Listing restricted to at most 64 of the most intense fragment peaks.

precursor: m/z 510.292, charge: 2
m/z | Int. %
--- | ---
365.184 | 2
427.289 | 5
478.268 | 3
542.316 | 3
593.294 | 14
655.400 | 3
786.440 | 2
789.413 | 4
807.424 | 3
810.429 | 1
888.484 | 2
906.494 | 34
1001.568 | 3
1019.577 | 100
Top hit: IVK[hydroxyisobutyryl]DLMSK [good]
Monoisotopic mass: 1018.5733 Da | Matched intensity: 97% | Backbone bonds with an ion: 6 of 7 | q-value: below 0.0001 | Neutral mass: 1018.569 Da
Explained peaks: 365.184 -> y3+ | 427.289 -> b3+ | 478.268 -> y4+ | 542.316 -> b4+ | 593.294 -> y5+ | 655.400 -> b5+ | 786.440 -> b6+ | 789.413 -> y6-H2O+ | 807.424 -> y6+ | 888.484 -> y7-H2O+ | 906.494 -> y7+ | 1019.577 -> prec+

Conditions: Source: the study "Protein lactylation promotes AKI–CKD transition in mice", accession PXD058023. Sampled organism(s): Mus musculus. Sample details: material: kidney. The digest was prepared with trypsin. The instrument used was timsTOF Pro. The software merged each recognised isotope cluster into one peak at charge 1.